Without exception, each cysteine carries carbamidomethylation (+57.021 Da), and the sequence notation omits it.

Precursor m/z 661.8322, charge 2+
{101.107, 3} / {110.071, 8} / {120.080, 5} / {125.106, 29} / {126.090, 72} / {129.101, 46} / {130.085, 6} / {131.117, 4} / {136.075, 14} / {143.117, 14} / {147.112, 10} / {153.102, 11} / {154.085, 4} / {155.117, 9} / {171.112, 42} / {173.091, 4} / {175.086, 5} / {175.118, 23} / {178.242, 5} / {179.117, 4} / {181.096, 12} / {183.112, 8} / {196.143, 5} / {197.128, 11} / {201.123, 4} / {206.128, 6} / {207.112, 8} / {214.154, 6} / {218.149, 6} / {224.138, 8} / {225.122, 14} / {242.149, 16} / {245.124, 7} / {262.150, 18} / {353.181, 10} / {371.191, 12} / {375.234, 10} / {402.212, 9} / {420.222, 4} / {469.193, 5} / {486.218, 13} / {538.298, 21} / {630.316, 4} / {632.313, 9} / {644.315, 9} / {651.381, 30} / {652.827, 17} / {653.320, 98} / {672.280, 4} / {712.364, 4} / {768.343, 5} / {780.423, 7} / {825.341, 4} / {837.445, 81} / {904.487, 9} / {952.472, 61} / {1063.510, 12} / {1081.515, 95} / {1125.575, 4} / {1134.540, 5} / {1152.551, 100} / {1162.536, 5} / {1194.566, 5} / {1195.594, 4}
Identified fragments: {"y1": 175.118, "y2": 262.150, "y3": 375.234, "y4": 538.298, "y5": 651.381, "y6": 780.423, "y7": 837.445, "y8": 952.472, "y9": 1081.515, "y10": 1152.551, "b1": 171.112, "b2": 242.149, "b3": 371.191, "b4": 486.218, "b6": 672.280, "y2-NH3": 245.124, "y9-H2O": 1063.510, "y10-H2O": 1134.540, "b2-H2O": 224.138, "b2-NH3": 225.122, "b3-H2O": 353.181, "b4-NH3": 469.193, "b7-NH3": 768.343, "a1": 143.117, "a2": 214.154, "p-H2O(2+)": 652.827, "p-NH3(2+)": 653.320, "int(IS-H2O)": 183.112, "int(IS)": 201.123, "immonium K": 101.107, "immonium Y": 136.075}
Sequence: [+42.0106]-KAEDGELYISR, 0.90
Modifications: acetylation on the N-terminus
Matched intensity: 69%
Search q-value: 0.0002
From protein: Large ribosomal subunit protein uL22 (rplV, A0A0H5B632)
Protein positions: 82-92
Protein's organism: Prevotella intermedia
Precursor neutral mass: 1321.650 Da
Order not shown by the fragments: none

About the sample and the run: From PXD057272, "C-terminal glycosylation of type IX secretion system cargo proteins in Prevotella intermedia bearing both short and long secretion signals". The sample was taken from Prevotella intermedia ATCC 25611 = DSM 20706. Proteolytic enzyme: trypsin. Instrument = Orbitrap Fusion Lumos.